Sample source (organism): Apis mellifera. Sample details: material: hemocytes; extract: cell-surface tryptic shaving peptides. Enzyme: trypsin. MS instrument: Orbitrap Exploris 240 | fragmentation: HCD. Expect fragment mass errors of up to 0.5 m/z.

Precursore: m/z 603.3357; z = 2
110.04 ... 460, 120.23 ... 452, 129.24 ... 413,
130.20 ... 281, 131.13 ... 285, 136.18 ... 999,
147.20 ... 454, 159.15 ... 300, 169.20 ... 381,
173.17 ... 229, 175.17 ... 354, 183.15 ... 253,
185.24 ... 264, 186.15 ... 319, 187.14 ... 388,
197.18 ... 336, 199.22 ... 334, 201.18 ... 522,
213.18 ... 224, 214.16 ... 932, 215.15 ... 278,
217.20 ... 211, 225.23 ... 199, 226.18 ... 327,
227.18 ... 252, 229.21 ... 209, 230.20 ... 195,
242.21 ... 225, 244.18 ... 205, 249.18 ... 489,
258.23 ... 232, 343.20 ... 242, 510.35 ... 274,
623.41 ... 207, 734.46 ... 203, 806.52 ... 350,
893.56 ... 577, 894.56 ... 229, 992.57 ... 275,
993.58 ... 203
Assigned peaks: y1 = 175.17 | y7 = 806.52 | y8 = 893.56 | y9 = 992.57 | b2 = 214.16 | b2-NH3 = 197.18 | a2 = 186.15 | imm. F = 120.23 | y8 13C = 894.56 | y9 13C = 993.58
Candidate sequences:
1) VNVSGTFNVIR, probability 0.85
2) something else, probability 0.15
Mods: none
Chemical formula: C53H88N16O16
Calculated mass: 1204.6564 Da
Precursor error: +0.4 ppm
From protein: 3-hydroxyacyl-CoA dehydrogenase type-2 (725274, A0A7M7G1R7)
Residues: 113-123
Species: Apis mellifera
Peptide ends: one end was not made by the enzyme